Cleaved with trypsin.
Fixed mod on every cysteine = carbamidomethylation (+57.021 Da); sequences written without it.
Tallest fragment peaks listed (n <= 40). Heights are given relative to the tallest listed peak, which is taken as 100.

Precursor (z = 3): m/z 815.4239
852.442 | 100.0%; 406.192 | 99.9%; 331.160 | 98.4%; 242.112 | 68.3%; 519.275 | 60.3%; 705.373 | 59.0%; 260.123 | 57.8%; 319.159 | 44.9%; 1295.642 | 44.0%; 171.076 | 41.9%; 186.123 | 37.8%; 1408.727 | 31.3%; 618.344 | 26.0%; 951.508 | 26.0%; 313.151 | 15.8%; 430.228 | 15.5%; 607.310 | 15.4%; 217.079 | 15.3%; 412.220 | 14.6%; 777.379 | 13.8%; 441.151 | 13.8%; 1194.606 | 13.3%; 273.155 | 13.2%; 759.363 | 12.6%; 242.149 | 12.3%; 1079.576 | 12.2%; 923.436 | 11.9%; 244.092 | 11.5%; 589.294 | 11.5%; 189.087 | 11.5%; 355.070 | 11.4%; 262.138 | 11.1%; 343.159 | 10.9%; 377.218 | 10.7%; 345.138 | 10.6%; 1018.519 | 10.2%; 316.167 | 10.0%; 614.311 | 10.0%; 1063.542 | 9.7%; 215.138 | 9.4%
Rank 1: STAAVTTYAGIITDQVFSVLSGKD, 99%
Monoisotopic mass: 2443.2482 Da; Error: +0.7 ppm; Cleavages seen: 17 of 23; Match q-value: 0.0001; Stretches of unproven order: S1-T2, T6-G10, K23-D24
Assignments:
852.442 | 100.0% <y8>; 406.192 | 99.9% <y4>; 331.160 | 98.4% <b4>; 242.112 | 68.3% <b3-H2O>; 519.275 | 60.3% <y5>; 705.373 | 59.0% <y7>; 260.123 | 57.8% <b3>; 319.159 | 44.9% <y3>; 1295.642 | 44.0% <y12>; 171.076 | 41.9% <b2-H2O>; 186.123 | 37.8% <internal-GK>; 1408.727 | 31.3% <y13>; 618.344 | 26.0% <y6>; 951.508 | 26.0% <y9>; 313.151 | 15.8% <b4-H2O>; 430.228 | 15.5% <b5>; 607.310 | 15.4% <?>; 217.079 | 15.3% <internal-TD>; 412.220 | 14.6% <b5-H2O>; 777.379 | 13.8% <b8-H2O>; 441.151 | 13.8% <?>; 1194.606 | 13.3% <y11>; 273.155 | 13.2% <internal-SGK>; 759.363 | 12.6% <?>; 242.149 | 12.3% <internal-AAV>; 1079.576 | 12.2% <y10>; 923.436 | 11.9% <b10>; 244.092 | 11.5% <internal-DQ>; 589.294 | 11.5% <y11-NH3 2+>; 189.087 | 11.5% <b2>; 355.070 | 11.4% <?>; 262.138 | 11.1% <y2>; 343.159 | 10.9% <internal-DQV>; 377.218 | 10.7% <?>; 345.138 | 10.6% <internal-TDQ>; 1018.519 | 10.2% <b11-H2O>; 316.167 | 10.0% <?>; 614.311 | 10.0% <b7-H2O>; 1063.542 | 9.7% <?>; 215.138 | 9.4% <internal-IT>